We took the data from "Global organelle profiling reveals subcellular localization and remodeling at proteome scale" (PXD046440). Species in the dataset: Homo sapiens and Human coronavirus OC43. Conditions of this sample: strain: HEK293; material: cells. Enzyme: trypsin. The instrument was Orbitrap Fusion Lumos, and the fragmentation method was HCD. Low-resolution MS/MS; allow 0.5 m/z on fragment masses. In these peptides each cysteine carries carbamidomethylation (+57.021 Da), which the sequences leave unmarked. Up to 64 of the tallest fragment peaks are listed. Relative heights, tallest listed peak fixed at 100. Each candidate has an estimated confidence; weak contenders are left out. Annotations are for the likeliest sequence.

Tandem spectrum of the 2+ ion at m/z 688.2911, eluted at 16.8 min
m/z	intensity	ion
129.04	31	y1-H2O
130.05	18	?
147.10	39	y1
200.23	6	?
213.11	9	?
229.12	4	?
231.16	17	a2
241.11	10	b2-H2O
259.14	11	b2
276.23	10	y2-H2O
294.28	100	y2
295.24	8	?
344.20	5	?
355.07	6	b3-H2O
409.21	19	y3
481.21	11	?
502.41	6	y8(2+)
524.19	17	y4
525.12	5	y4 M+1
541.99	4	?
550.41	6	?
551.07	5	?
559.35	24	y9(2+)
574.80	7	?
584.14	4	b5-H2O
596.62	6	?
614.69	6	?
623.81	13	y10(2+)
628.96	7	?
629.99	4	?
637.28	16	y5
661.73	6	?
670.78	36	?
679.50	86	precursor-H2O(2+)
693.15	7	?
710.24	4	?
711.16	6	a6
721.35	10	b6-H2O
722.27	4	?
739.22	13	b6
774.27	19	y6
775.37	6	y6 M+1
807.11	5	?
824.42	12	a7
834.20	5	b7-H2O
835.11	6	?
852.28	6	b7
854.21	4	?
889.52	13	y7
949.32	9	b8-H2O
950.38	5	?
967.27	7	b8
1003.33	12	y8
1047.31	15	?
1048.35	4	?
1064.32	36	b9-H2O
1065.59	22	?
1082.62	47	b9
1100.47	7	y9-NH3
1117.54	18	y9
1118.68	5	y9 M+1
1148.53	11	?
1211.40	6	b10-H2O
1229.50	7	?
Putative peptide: EENNDHLDDFK - 99%
Modified residues: none; Monoisotopic mass: 1374.5688 Da; Precursor error: -0.8 ppm; Share of listed intensity explained: 73%; Protein: Ubiquitin carboxyl-terminal hydrolase 8 (USP8, P40818); Organism: Homo sapiens; Order not shown by the fragments: none